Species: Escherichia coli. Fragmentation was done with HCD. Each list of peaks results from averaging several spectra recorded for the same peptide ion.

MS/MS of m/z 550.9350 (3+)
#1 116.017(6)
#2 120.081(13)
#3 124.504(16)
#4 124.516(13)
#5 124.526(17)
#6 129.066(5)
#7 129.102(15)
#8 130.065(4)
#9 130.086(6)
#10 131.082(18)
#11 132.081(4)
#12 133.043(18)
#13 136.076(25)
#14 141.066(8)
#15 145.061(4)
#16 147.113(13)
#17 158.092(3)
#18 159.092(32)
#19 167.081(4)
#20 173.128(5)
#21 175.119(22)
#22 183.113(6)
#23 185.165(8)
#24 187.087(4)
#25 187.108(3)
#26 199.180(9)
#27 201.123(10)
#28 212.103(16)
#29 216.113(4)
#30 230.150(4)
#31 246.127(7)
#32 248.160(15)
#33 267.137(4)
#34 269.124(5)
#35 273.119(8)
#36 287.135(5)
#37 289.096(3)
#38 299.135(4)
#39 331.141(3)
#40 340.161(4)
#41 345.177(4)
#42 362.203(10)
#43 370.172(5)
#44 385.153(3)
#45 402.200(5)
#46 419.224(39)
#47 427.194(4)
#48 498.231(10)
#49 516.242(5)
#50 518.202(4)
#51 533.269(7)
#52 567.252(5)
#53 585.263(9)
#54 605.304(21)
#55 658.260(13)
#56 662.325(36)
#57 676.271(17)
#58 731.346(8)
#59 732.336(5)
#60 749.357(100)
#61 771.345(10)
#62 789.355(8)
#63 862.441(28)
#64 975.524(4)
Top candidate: ASAGTQC(cam)LISGWGNTK (prob. 99%)
Modifications: carbamidomethylation on C7 | Intensity explained: 72% | Residues the ladder does not order: A1-G4, T5-Q6
Peak assignments:
m/z 749.357: y7
m/z 419.224: y4
m/z 662.325: y6
m/z 159.092: imm. W
m/z 862.441: y8
m/z 605.304: y5
m/z 131.082: a2
m/z 133.043: imm. C(cam)
m/z 676.271: b7
m/z 212.103: b3-18
m/z 248.160: y2
m/z 129.102: y1-18
m/z 658.260: b7-18
m/z 147.113: y1
m/z 771.345: b8-18
m/z 498.231: b6-18
m/z 362.203: y3
m/z 201.123: int. IS
m/z 731.346: y7-18
m/z 141.066: b2-18
m/z 789.355: b8
m/z 273.119: int. GNT
m/z 130.086: y1-17
m/z 183.113: int. IS-18
m/z 516.242: b6
m/z 732.336: y7-17
m/z 129.066: int. AG
m/z 173.128: int. IS-28
m/z 269.124: b4-18
m/z 402.200: y4-17
m/z 287.135: b4
m/z 370.172: b5-18
m/z 975.524: y9
m/z 345.177: y3-17
m/z 230.150: y2-18
m/z 145.061: int. SG
m/z 331.141: int. SGW
m/z 289.096: int. QC(cam)